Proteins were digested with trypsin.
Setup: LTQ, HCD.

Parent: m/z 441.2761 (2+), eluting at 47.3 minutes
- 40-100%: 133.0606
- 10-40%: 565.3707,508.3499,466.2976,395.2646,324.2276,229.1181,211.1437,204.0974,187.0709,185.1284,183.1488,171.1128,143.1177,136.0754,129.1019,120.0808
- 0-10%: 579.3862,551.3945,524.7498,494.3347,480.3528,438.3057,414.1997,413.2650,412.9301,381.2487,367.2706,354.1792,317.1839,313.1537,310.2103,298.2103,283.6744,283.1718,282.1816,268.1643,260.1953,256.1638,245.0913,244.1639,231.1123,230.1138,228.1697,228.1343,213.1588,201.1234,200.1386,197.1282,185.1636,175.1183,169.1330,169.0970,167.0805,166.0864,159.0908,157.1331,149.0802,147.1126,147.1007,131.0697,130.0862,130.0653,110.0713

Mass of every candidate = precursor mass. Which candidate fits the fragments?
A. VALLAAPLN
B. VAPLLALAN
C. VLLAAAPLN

Answer B: VAPLLALAN. Ion types: b and y; matched: 2 for A, 8 for B and 2 for C.

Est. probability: 0.99
Identified fragments:
133.0606: y1+
395.2646: int APLL
204.0974: y2+
143.1177: a2+
324.2276: int PLL
187.0709: y2-NH3+
171.1128: b2+
508.3499: int PLLAL
565.3707: b6+
282.1816: int APL
494.3347: b5+
579.3862: int PLLALA
317.1839: y3+
268.1643: b3+
381.2487: b4+
298.2103: int LLA
256.1638: int ALA